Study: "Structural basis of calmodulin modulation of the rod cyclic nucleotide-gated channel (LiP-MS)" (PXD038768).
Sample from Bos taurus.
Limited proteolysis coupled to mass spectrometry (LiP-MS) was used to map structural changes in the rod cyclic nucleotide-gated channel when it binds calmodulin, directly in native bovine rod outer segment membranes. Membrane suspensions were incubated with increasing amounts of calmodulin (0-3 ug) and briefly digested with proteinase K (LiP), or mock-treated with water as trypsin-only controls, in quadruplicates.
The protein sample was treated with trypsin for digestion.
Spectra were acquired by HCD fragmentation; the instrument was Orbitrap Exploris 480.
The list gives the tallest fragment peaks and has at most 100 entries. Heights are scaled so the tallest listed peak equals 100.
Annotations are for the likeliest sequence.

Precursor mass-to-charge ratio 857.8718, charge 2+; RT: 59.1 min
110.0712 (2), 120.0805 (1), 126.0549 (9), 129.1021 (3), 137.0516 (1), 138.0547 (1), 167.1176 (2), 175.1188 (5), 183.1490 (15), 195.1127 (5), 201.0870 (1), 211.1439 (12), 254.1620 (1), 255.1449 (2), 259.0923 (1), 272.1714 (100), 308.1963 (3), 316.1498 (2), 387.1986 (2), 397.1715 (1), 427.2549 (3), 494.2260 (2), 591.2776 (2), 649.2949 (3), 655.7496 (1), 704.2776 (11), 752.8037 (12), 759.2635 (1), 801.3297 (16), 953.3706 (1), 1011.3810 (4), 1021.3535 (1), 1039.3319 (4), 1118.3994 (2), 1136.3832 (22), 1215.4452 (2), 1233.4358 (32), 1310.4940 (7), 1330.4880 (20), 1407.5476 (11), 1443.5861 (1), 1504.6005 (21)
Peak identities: immonium F = 120.0805 | int(PP-CO) = 167.1176 | y1 = 175.1188 | a2 = 183.1490 | int(PP) = 195.1127 | b2 = 211.1439 | y2-H2O = 254.1620 | y2-NH3 = 255.1449 | y2 = 272.1714 | b3 = 308.1963 | y3 = 387.1986 | int(PPSD) = 397.1715 | int(PPPSD) = 494.2260 | int(PPPPSD) = 591.2776 | y5 = 649.2949 | y11^2 = 655.7496 | y12^2 = 704.2776 | y13^2 = 752.8037 | y14^2 = 801.3297 | y8 = 1011.3810 | y11 = 1310.4940 | y12 = 1407.5476 | y13 = 1504.6005
Suggested sequence: IPPPPSDSC[Carbamidomethyl]DFDDPR
Probability: 0.99
Formula: C73H107N19O27S
Monoisotopic mass: 1713.7305 Da
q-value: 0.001
Taxon: Bos taurus